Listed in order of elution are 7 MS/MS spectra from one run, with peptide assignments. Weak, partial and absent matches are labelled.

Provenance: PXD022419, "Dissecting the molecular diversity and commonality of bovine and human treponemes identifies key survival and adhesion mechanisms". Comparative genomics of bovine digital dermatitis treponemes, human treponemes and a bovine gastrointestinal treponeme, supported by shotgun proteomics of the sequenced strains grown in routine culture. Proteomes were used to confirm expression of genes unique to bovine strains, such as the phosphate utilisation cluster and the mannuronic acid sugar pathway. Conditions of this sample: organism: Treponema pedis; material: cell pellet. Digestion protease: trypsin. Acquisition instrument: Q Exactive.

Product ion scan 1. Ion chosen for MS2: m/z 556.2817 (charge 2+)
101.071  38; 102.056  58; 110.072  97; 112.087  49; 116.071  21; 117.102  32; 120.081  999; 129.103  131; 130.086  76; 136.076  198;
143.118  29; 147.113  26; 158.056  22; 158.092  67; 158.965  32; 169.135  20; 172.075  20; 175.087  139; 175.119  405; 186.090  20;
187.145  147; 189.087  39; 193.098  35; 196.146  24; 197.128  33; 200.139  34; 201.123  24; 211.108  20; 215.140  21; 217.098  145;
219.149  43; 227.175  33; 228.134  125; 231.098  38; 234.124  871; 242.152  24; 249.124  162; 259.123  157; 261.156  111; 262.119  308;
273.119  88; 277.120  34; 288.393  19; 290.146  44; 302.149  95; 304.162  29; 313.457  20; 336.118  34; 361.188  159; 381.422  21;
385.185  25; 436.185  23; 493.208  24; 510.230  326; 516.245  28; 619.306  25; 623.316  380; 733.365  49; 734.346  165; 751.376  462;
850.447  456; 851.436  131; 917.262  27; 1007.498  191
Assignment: NFVQLGYDR [high, 99%]
Monoisotopic mass: 1110.5458 Da
Share of listed intensity explained: 69%
Peak labels: 175.12 y1, 290.15 y2, 510.23 y4, 623.32 y5, 751.38 y6, 850.45 y7, 262.12 b2, 361.19 b3, 158.09 y1-NH3, 273.12 y2-NH3, 436.19 y3-NH3, 493.21 y4-NH3, 733.37 y6-H2O, 734.35 y6-NH3, 234.12 a2, 200.14 internal-VQ-CO, 228.13 internal-VQ, 242.15 internal-QL, 336.12 internal-GYD, 101.07 imm Q, 112.09 imm R-NH3, 120.08 imm F, 136.08 imm Y

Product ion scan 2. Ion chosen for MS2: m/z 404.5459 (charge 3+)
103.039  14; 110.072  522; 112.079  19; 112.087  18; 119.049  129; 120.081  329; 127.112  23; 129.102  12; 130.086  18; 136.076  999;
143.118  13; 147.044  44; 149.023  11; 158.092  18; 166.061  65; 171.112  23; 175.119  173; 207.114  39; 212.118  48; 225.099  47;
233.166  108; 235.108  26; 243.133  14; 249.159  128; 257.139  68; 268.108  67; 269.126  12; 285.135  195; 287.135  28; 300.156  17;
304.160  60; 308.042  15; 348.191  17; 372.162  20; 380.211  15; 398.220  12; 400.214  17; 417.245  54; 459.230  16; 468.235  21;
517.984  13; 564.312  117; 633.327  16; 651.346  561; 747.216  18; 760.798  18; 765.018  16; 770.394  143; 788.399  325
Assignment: YIFHSFIER [high, 99%]
Monoisotopic mass: 1210.6135 Da
Share of listed intensity explained: 84%
Peak labels: 175.12 y1, 304.16 y2, 417.25 y3, 564.31 y4, 651.35 y5, 788.40 y6, 468.24 y7++, 158.09 y1-NH3, 287.14 y2-NH3, 400.21 y3-NH3, 633.33 y5-H2O, 770.39 y6-H2O, 459.23 y7-H2O++, 249.16 a2, 207.11 internal-SF-CO, 225.10 internal-HS, 235.11 internal-SF, 243.13 internal-IE, 257.14 internal-FH-CO, 285.14 internal-FH, 348.19 internal-SFI, 398.22 internal-IFH, 110.07 imm H, 112.09 imm R-NH3, 120.08 imm F, 136.08 imm Y

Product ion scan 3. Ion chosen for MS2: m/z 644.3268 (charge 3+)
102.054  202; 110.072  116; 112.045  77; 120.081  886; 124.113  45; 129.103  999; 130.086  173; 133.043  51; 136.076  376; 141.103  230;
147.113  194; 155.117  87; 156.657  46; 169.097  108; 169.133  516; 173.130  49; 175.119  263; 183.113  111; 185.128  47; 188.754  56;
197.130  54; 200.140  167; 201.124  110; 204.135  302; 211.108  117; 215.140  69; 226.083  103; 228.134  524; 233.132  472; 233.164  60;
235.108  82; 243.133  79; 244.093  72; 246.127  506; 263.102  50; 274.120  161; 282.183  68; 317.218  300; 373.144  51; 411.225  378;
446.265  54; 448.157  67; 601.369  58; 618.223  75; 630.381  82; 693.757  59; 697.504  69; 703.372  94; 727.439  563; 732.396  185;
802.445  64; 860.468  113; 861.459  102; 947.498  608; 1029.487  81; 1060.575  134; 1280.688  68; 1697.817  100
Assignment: M[+15.9949]IENFDFYKPALELGK [fairly high, 90%]
Monoisotopic mass: 1929.9546 Da
Share of listed intensity explained: 47%
Peak labels: 147.11 y1, 204.14 y2, 317.22 y3, 446.27 y4, 630.38 y6, 727.44 y7, 1280.69 y11, 129.10 y1-H2O, 130.09 y1-NH3, 197.13 b2-CH4SO, 233.13 a2, 282.18 internal-PAL, 411.23 internal-PALE, 102.05 imm E, 120.08 imm F, 136.08 imm Y

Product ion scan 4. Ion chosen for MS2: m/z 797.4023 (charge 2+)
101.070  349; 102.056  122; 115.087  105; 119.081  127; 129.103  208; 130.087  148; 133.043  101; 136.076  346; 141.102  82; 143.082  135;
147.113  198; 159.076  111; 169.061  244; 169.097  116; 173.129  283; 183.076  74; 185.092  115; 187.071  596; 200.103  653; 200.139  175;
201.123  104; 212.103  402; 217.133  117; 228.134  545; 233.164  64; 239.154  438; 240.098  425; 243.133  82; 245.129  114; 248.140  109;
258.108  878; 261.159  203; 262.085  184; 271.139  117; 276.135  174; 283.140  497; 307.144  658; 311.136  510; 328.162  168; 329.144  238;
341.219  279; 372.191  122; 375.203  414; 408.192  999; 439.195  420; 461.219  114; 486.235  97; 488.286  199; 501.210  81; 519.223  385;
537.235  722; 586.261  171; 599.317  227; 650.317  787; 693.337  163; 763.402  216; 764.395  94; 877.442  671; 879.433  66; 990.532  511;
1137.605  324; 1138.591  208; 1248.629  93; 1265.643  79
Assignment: EGAAQFLNIIETC[+57.0215]K [high, 99%]
Monoisotopic mass: 1592.7868 Da
Share of listed intensity explained: 77%
Peak labels: 147.11 y1, 307.14 y2, 408.19 y3, 537.24 y4, 650.32 y5, 763.40 y6, 877.44 y7, 990.53 y8, 1137.61 y9, 187.07 b2, 258.11 b3, 329.14 b4, 129.10 y1-H2O, 130.09 y1-NH3, 519.22 y4-H2O, 1248.63 y10-NH3, 169.06 b2-H2O, 240.10 b3-H2O, 311.14 b4-H2O, 439.20 b5-H2O, 586.26 b6-H2O, 102.06 a1, 159.08 a2, 115.09 internal-AA-CO, 143.08 internal-AA, 200.10 internal-AQ, 200.14 internal-LN-CO, 228.13 internal-LN, 233.16 internal-FL-CO, 243.13 internal-IE, 248.14 internal-QF-CO, 261.16 internal-FL, 262.09 internal-TC[+57.0215], 271.14 internal-AAQ, 276.14 internal-QF, 328.16 internal-GAAQ, 341.22 internal-LNI, 375.20 internal-FLN, 488.29 internal-FLNI, 101.07 imm Q, 133.04 imm C(cam)

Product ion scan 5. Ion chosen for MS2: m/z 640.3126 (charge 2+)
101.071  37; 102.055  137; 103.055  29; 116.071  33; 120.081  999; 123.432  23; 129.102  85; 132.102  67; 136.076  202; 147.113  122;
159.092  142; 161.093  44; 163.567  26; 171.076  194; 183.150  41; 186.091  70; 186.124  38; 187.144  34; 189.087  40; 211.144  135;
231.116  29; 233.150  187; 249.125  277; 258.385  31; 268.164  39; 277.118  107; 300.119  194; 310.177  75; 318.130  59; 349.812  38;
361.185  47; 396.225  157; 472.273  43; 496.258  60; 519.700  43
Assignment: FENVFFWYK [fairly high, 90%]
Monoisotopic mass: 1278.6073 Da
Share of listed intensity explained: 58%
Peak labels: 147.11 y1, 310.18 y2, 496.26 y3, 277.12 b2, 129.10 y1-H2O, 249.13 a2, 361.19 internal-NVF, 102.06 imm E, 120.08 imm F, 136.08 imm Y, 159.09 imm W

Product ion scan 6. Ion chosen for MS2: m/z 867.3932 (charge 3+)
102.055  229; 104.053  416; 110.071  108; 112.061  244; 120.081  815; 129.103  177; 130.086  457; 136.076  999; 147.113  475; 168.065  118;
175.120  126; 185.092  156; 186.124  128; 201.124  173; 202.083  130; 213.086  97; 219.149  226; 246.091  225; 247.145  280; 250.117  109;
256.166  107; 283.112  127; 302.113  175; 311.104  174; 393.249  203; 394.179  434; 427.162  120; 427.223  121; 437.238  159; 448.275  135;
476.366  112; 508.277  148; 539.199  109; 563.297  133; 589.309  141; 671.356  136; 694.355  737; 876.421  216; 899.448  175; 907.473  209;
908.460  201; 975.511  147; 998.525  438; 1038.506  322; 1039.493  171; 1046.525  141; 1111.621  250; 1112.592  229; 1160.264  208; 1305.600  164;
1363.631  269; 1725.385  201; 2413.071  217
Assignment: VFM[+15.9949]YNNVEASNNYMNVWDFVK [fairly high, 90%]
Monoisotopic mass: 2599.1512 Da
Share of listed intensity explained: 56%
Peak labels: 147.11 y1, 393.25 y3, 508.28 y4, 694.36 y5, 907.47 y7, 1038.51 y8, 247.15 b2, 394.18 b3, 129.10 y1-H2O, 130.09 y1-NH3, 219.15 a2, 202.08 internal-SN, 246.09 internal-MN, 283.11 internal-M[+15.9949]Y-CO, 302.11 internal-WD, 311.10 internal-M[+15.9949]Y, 102.06 imm E, 104.05 imm M, 120.08 imm F, 136.08 imm Y

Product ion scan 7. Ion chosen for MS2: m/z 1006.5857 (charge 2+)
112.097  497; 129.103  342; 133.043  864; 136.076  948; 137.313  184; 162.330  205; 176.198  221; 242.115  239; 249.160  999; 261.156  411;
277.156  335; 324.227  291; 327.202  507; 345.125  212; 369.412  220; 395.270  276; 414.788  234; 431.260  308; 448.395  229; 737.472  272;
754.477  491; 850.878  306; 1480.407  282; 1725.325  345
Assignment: YIC[+57.0215]PSGILLGALPLIAVNK [low, 60%] / other [low, 40%]
Peak labels: 261.16 y2, 431.26 y4, 754.48 y7, 277.16 b2, 129.10 y1-H2O, 249.16 a2, 242.12 internal-PSG, 324.23 internal-LPL, 345.13 internal-C[+57.0215]PS, 133.04 imm C(cam), 136.08 imm Y